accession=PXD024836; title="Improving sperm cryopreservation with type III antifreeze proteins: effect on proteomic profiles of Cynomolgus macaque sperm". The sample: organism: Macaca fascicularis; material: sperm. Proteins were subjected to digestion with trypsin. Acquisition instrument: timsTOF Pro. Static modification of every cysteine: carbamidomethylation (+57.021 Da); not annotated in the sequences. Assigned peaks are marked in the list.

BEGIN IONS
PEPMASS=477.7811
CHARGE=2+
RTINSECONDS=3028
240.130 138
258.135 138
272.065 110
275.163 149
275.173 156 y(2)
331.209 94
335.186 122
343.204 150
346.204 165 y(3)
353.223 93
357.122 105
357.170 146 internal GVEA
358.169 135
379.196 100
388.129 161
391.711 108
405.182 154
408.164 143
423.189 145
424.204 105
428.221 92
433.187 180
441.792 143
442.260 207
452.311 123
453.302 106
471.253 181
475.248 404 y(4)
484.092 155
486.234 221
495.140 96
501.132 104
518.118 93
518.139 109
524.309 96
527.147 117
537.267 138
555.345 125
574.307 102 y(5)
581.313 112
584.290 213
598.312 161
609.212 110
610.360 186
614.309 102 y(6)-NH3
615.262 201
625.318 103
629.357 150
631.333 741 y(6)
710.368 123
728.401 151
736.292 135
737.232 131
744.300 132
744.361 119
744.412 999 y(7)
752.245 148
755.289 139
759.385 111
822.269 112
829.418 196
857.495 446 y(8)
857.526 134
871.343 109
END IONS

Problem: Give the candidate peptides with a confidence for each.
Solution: PLIGVEAQK
Certainty: firm